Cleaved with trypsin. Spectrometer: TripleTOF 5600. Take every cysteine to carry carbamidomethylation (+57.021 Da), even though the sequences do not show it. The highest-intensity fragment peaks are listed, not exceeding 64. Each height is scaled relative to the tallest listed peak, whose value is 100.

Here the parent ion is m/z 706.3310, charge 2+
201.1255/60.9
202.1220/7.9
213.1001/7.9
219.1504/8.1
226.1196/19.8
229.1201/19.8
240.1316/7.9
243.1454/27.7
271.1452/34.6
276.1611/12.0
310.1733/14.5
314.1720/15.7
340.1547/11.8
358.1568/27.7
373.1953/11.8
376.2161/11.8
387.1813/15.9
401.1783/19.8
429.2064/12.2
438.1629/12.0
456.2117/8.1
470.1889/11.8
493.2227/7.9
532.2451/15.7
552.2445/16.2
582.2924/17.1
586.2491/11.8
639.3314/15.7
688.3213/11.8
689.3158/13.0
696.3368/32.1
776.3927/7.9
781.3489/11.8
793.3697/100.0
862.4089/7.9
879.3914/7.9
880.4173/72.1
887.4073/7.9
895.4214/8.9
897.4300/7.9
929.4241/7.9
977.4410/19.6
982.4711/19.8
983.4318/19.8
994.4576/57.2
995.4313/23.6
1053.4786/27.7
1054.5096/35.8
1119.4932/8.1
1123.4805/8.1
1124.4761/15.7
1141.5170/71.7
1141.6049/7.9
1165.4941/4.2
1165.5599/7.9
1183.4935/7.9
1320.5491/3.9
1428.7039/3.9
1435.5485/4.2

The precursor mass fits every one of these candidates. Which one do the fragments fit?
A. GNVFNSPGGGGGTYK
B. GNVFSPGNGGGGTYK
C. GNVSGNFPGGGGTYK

GNVFNSPGGGGGTYK, choice A. How many b and y ions does each candidate match? 10 for A, 6 for B and 6 for C.

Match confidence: confident
Labelled peaks: 243.1454: a3, 271.1452: b3, 310.1733: y2, 340.1547: y8-NH3 2+, 401.1783: b4-NH3, 532.2451: b5, 582.2924: y6, 696.3368: y8, 793.3697: y9, 862.4089: y10-H2O, 880.4173: y10, 887.4073: b10, 977.4410: y11-NH3, 983.4318: b12-H2O, 994.4576: y11, 1141.5170: y12